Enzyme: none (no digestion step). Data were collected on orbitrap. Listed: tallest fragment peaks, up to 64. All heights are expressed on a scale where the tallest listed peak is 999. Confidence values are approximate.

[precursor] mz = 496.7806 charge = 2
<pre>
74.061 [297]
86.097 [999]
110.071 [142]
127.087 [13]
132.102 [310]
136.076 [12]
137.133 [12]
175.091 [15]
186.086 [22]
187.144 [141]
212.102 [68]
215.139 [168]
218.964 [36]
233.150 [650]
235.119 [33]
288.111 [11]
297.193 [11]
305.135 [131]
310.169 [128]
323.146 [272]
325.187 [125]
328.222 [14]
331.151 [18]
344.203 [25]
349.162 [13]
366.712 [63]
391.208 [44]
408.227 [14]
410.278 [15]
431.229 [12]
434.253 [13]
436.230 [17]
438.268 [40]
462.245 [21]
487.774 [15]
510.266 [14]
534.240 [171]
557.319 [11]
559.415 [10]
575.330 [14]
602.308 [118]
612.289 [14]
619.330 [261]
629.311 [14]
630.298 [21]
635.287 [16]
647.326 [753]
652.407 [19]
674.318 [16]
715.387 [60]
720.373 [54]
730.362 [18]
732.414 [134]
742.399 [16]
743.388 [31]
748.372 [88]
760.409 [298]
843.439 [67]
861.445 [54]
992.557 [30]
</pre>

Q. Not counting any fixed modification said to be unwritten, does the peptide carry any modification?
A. No, none.

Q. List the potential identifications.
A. GQHPNIITL - 99%

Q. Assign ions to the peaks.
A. 132.102 y1 | 233.150 y2 | 186.086 b2 | 323.146 b3 | 534.240 b5 | 647.326 b6 | 760.409 b7 | 861.445 b8 | 431.229 b8++ | 215.139 y2-H2O | 328.222 y3-H2O | 652.407 y6-H2O | 305.135 b3-H2O | 629.311 b6-H2O | 630.298 b6-NH3 | 742.399 b7-H2O | 743.388 b7-NH3 | 843.439 b8-H2O | 619.330 a6 | 732.414 a7 | 487.774 precursor-H2O++ | 992.557 precursor | 212.102 int. PN | 235.119 int. HP | 325.187 int. PNI | 349.162 int. HPN | 438.268 int. PNII | 462.245 int. HPNI | 74.061 immonium T | 86.097 immonium L/I | 110.071 immonium H

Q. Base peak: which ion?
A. m/z 86.097 is immonium L/I: the immonium ion of leucine or isoleucine.

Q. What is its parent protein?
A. Ribosomal protein S6 kinase alpha-6 (RPS6KA6, Q9UK32), residues 475 to 483; it is shared, with other genes numbering 3.

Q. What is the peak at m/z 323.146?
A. The peak at m/z 323.146 comes from b3, that is, the first 3 residues (GQH), charge 1+.

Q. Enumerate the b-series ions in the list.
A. b2, b3, b5, b6, b7 and b8.